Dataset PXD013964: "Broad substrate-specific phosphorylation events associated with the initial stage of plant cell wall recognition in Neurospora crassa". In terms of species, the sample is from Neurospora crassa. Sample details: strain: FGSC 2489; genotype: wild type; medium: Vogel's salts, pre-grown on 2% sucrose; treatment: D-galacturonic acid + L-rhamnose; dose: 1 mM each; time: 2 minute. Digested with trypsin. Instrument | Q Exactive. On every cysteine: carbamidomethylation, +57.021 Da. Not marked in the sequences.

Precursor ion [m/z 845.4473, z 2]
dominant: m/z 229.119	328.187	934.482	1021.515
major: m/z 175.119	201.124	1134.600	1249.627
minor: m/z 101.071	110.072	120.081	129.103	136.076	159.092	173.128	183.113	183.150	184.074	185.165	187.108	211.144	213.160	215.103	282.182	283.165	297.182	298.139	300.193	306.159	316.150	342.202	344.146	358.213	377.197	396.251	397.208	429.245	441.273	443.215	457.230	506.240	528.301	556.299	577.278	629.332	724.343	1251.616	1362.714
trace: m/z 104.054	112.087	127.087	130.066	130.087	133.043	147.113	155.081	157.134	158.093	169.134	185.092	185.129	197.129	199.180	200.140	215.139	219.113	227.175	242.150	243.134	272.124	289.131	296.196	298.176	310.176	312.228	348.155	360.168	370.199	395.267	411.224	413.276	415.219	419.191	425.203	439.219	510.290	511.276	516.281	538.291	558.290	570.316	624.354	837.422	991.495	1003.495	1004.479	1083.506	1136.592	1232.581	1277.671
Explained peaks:
175.119	y1
306.159	y2
377.197	y3
506.240	y4
577.278	y5
724.343	y6
837.422	y7
934.482	y8
1021.515	y9
1134.600	y10
1249.627	y11
1362.714	y12
229.119	b2
328.187	b3
441.273	b4
556.299	b5
158.093	y1-NH3
289.131	y2-NH3
360.168	y3-NH3
310.176	b3-H2O
538.291	b5-H2O
201.124	a2
300.193	a3
413.276	a4
528.301	a5
183.150	int PI-CO
185.092	int SP
185.165	int VL-CO
187.108	int DV-CO
211.144	int PI
213.160	int VL
215.103	int DV
219.113	int FA
272.124	int AEA
298.139	int DIS-H2O
298.176	int ISP
316.150	int DIS
342.202	int LDI
348.155	int FAE
358.213	int PIF
419.191	int FAEA
443.215	int DVLD
558.290	int PIFAE
629.332	int PIFAEA
104.054	immonium M
112.087	immonium R-NH3
120.081	immonium F
Putative peptide: LDVLDISPIFAEAMR - confident
Modifications: none; Monoisotopic mass: 1688.8807 Da; Precursor mass error: -0.4 ppm; Source protein: ribose-phosphate diphosphokinase (NCU01786, Q1K4Q8); Protein positions: 383-397; Organism: Neurospora crassa; Precursor neutral mass: 1688.880 Da; Residues whose order the peaks leave open: L1-D2